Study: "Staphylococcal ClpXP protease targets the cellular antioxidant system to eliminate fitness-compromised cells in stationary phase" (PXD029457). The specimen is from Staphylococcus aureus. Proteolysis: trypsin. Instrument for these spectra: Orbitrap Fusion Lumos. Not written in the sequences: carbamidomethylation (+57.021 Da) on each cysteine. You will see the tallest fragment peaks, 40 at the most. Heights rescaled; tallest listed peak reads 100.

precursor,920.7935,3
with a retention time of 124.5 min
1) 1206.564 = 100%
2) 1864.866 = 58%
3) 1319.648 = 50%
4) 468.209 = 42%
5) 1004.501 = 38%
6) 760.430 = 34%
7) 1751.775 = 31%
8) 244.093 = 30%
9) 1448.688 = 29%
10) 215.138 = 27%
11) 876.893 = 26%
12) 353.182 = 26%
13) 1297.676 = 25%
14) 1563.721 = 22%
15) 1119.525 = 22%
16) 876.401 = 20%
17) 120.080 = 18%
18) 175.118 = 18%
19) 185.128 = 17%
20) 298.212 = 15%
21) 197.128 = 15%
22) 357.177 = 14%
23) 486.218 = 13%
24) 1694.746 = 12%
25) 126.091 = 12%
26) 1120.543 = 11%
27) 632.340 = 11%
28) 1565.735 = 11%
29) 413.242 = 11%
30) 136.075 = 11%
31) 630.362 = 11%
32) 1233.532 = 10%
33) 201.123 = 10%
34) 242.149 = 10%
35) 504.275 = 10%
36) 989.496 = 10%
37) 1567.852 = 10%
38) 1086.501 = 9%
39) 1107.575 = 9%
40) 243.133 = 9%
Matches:
  ELQDIIAILGMDELSDEDKQTVER - almost certain, 99%
Mods: none; Elemental formula: C116H194N30O45S; Monoisotopic mass: 2759.3535 Da; Precursor error: +1.9 ppm; Bond coverage: 15 of 23; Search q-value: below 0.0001; Protein's organism: Staphylococcus aureus; Observed mass: 2759.359 Da
Peaks accounted for: y1 (175.12), y4 (504.28), y5 (632.34), y6 (760.43), y8 (1004.50), y9 (1119.53), y10 (1206.56), y11 (1319.65), y12 (1448.69), y13 (1563.72), y14 (1694.75), y15 (1751.78), y15^2 (876.40), y16 (1864.87), b2 (243.13), b4 (486.22), b3-H2O (353.18), b4-H2O (468.21), b20-NH3^2 (1120.54), a2 (215.14), int(IA) (185.13), int(LS) (201.12), int(LQ) (242.15), int(QD) (244.09), int(IIA) (298.21), int(LQD) (357.18), int(DIIA) (413.24)